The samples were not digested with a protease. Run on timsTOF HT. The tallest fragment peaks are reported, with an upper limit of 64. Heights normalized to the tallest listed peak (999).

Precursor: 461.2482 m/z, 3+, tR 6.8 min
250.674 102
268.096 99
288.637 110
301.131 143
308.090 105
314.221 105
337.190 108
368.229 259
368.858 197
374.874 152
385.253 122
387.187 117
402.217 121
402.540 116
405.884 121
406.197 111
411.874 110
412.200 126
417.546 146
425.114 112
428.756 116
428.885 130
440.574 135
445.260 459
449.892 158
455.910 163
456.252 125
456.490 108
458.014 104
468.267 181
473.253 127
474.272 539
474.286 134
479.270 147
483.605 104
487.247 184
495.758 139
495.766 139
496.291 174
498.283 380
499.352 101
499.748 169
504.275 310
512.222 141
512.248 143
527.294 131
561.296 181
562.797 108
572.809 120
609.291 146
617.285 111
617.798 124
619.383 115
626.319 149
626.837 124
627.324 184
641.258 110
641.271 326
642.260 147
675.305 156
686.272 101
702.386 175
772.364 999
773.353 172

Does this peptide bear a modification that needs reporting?
Modifications to report: none.

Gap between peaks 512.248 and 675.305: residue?
Taking the difference yields 163.057, in agreement with tyrosine (Y), residue mass 163.063.

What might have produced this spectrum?
1. KKQPQPYHNEL - high, 99%

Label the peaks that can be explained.
y4 512.248
y5 675.305
y6 772.364
y10++ 627.324
b3 385.253
b8++ 504.275
b9++ 561.296
b3-NH3 368.229
b8-NH3++ 495.758
internal PYHN 512.222
internal PYHNE 641.271

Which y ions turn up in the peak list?
y4, y5, y6 and y10.

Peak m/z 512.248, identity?
Ion y4 is the peak at m/z 512.248: the last 4 residues (HNEL), charge 1+.